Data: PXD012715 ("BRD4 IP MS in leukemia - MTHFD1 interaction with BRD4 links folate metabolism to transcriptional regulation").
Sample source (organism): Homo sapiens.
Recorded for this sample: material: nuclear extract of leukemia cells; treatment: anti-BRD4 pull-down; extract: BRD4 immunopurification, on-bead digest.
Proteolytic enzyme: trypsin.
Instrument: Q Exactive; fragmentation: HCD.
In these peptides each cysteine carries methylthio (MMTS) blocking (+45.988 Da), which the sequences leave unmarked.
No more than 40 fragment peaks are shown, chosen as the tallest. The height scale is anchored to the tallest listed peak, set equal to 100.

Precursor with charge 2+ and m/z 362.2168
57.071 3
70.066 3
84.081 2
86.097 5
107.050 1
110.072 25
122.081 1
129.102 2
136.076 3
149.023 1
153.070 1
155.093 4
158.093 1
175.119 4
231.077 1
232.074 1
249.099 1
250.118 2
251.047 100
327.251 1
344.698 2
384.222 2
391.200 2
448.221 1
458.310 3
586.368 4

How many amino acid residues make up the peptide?
The peptide has 7 residues.

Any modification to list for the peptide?
Nope.

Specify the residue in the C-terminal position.
Arginine [R].

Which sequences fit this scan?
HAGAVIR
Assignment confidence: high

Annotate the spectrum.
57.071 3 ?
70.066 3 ?
84.081 2 ?
86.097 5 imm L/I
107.050 1 ?
110.072 25 imm H
122.081 1 ?
129.102 2 ?
136.076 3 ?
149.023 1 ?
153.070 1 ?
155.093 4 ?
158.093 1 y1-NH3
175.119 4 y1
231.077 1 ?
232.074 1 ?
249.099 1 ?
250.118 2 ?
251.047 100 ?
327.251 1 ?
344.698 2 ?
384.222 2 ?
391.200 2 ?
448.221 1 ?
458.310 3 y4
586.368 4 y6